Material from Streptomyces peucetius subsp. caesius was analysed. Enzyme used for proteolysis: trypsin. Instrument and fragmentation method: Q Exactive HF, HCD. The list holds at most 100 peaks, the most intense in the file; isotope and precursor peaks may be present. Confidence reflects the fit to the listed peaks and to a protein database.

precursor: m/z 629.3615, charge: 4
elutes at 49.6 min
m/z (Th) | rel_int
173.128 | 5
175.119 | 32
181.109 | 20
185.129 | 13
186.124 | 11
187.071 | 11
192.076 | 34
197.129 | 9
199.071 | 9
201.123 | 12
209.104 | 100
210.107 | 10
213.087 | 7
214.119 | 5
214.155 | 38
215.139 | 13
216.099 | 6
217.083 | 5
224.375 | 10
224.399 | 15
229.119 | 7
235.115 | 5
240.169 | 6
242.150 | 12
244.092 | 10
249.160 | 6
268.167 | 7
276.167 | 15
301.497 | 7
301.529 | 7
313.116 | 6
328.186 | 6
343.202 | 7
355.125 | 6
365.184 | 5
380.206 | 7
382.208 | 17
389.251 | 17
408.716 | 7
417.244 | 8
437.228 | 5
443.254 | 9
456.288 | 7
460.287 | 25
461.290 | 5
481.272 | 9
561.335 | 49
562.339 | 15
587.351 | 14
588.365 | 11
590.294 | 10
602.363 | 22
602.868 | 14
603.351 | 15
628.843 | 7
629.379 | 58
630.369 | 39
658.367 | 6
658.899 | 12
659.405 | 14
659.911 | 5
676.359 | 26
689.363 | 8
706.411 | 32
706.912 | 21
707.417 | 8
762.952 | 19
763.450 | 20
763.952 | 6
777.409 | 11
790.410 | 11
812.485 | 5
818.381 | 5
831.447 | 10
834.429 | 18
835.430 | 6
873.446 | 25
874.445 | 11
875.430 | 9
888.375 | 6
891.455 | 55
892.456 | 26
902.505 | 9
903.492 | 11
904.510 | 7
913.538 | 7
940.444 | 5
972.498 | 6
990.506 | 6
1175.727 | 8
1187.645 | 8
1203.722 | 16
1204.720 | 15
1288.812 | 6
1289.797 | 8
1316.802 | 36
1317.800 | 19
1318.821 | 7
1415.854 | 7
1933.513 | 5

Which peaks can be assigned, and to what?
* 209.104 = b2
* 891.455 = y9
* 561.335 = y5
* 706.411 = b14^2
* 175.119 = y1
* 676.359 = y6
* 892.456 = y9 isotope
* 873.446 = y9-H2O
* 460.287 = y4
* 706.912 = b14^2 isotope
* 181.109 = a2
* 763.450 = b15^2 isotope
* 762.952 = b15^2
* 834.429 = y8
* 389.251 = y3
* 382.208 = internal PGLN
* 562.339 = y5 isotope
* 276.167 = y2
* 215.139 = internal LT
* 185.129 = internal AL
* 201.123 = internal VT
* 874.445 = y9-H2O isotope
* 186.124 = y3-H2O^2
* 790.410 = b8
* 777.409 = y7
* 210.107 = b2 isotope
* 590.294 = b6
* 199.071 = internal TD-H2O
* 197.129 = internal LT-H2O
* 443.254 = y4-NH3
* 481.272 = internal PGLNV
* 707.417 = b14^2 2nd isotope
* 689.363 = b7
* 904.510 = y18-H2O^2
* 268.167 = internal PGL
* 380.206 = y7-H2O^2
* 408.716 = y8-H2O^2
* 913.538 = y18^2
* 216.099 = internal GGT
* 972.498 = y10-H2O
* 990.506 = y10
* 835.430 = y8 isotope
* 763.952 = b15^2 2nd isotope
* 812.485 = b16^2
* 217.083 = internal TD
* 214.119 = internal NV
* 437.228 = y9-H2O^2
* 461.290 = y4 isotope
* 173.128 = internal VT-CO

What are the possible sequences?
1) AHPGLNVTVVRPAVLVGGTDTALTR - 99%

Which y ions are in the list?
y1, y2, y3, y4, y5, y6, y7, y8, y9, y10 and y18.

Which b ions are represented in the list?
b2, b6, b7, b8, b14, b15 and b16.

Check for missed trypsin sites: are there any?
Missed sites: 0.

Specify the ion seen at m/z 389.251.
The ion y3 accounts for m/z 389.251: the last 3 residues (LTR), charge 1+.